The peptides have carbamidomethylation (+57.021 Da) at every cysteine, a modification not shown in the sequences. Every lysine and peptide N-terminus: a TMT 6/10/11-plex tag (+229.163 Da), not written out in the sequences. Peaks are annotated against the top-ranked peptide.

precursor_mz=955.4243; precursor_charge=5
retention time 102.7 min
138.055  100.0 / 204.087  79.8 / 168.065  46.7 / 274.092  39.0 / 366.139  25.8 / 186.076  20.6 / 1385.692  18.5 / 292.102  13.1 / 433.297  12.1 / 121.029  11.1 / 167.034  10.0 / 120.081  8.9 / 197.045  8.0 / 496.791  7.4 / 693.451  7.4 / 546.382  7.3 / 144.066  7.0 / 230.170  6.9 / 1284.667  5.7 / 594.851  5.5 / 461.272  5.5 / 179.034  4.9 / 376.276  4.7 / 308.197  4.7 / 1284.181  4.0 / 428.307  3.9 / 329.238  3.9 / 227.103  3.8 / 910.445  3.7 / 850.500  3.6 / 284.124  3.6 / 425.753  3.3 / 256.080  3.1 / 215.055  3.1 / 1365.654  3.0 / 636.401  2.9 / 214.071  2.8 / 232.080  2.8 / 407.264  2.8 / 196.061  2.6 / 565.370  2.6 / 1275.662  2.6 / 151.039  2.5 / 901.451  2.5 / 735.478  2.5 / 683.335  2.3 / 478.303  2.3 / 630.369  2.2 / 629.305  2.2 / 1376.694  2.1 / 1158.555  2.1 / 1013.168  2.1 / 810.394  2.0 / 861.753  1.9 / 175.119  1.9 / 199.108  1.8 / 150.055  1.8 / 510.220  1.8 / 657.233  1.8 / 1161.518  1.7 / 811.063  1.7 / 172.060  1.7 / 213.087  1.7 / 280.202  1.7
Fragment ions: 175.119 [y1]; 629.305 [y5]; 329.238 [b1]; 428.307 [b2]; 565.370 [b3]; 636.401 [b4]; 735.478 [b5]; 850.500 [b6]; 425.753 [b6²⁺]; 461.272 [b7²⁺]; 496.791 [b8²⁺]; 594.851 [b10-H2O²⁺]; 630.369 [b11-H2O²⁺]; 138.055 [HexNAc fragment oxonium]; 144.066 [HexNAc fragment oxonium]; 168.065 [HexNAc-2H2O oxonium]; 186.076 [HexNAc-H2O oxonium]; 204.087 [HexNAc oxonium]; 274.092 [NeuAc-H2O oxonium]; 292.102 [NeuAc oxonium]; 366.139 [HexHexNAc oxonium]; 657.233 [HexHexNAcNeuAc oxonium]; 1284.181 [Y0²⁺]; 1385.692 [Y1²⁺]; 120.081 [immonium F]; 230.170 [whole tag]
Sequences that fit: {"VVHAVDAALTAFNAQSN[Glycan:HexNAc4Hex5NeuAc2]GSYFR picked at isotope +1": "highly likely, 90%"}
Modifications: an N-glycan of composition HexNAc4Hex5NeuAc2 on N17 | Monoisotopic mass: 4771.0856 Da | Bond coverage: 10 of 21 | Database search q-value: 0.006 | From protein: Alpha-2-HS-glycoprotein (AHSG, A0A8C0P2U0) | Protein positions: 160-181 | Protein's organism: Canis lupus | Neutral mass: 4772.085 Da (M+1 peak)

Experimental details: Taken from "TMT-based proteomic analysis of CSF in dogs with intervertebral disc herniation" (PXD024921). Sample source (organism): Canis lupus familiaris. CSF proteins (35 µg) reduced, alkylated, acetone-precipitated, trypsin-digested, TMT 10-plex labelled with pooled internal standard (131); nano-LC on 50 cm PepMap C18, 120 min gradient, Q Exactive Plus positive DDA Top8. Sample conditions: material: cerebrospinal fluid; multiplexed groups: intervertebral disc herniation and healthy control, with pooled internal standard. Digestion of the proteins employed trypsin. MS/MS acquired on Q Exactive Plus.